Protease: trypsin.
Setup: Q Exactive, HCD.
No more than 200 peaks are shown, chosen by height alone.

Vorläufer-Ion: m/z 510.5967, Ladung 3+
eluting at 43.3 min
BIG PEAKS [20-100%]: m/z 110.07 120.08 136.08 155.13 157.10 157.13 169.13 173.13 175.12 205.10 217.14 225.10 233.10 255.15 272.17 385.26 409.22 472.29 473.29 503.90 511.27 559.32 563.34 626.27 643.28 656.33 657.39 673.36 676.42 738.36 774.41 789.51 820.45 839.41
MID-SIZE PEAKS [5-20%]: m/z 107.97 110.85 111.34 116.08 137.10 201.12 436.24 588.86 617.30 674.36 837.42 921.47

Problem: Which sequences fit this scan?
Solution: LMHSSSLTNSSIPR [99%]

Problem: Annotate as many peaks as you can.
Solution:
175.12 → y1+
272.17 → y2+
385.26 → y3+
472.29 → y4+
559.32 → y5+
673.36 → y6+
774.41 → y7+
643.28 → b6+
255.15 → y2-NH3+
656.33 → y6-NH3+
738.36 → b7-H2O+
839.41 → b8-H2O+
217.14 → a2+
110.07 → imm(H)
473.29 → y4+ M+1
674.36 → y6+ M+1

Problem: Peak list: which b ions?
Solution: b6.